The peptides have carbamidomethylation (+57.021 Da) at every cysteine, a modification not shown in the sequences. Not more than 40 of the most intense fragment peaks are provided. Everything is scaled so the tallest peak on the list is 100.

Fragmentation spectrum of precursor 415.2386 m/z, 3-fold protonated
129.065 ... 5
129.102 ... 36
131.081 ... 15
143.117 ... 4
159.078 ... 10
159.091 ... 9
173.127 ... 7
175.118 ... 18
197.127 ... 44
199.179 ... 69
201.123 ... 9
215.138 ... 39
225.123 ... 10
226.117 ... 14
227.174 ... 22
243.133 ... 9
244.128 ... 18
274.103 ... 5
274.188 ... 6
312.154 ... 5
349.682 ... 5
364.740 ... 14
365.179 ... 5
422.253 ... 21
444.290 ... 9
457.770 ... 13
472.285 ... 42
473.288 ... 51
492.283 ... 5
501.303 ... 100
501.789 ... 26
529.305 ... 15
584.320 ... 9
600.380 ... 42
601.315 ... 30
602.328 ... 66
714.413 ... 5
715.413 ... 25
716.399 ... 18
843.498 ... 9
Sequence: ELSADKVGGLVR
Match probability: 0.99
Also possible: nothing close
Elemental formula: C53H94N16O18 | Calculated monoisotopic mass: 1242.6932 Da | Mass error: +0.6 ppm | Share of listed intensity explained: 24%
Ion assignments: 600.380 = y6+; 215.138 = a2+; 422.253 = y8++; 175.118 = y1+; 364.740 = y7++; 457.770 = y9++; 225.123 = b2-H2O+; 243.133 = b2+; 843.498 = y8+; 444.290 = y4+; 274.188 = y2+; 274.103 = internal SAD; 312.154 = b3-H2O+; 492.283 = y10-H2O++

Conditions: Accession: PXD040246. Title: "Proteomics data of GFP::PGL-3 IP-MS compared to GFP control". This sample is of Caenorhabditis elegans origin. Sample conditions: material: embryos; treatment: heat stress (26 °C); extract: GFP-Trap immunoprecipitation. Protease: trypsin. Fragmentation: HCD; instrument: Orbitrap Exploris 480.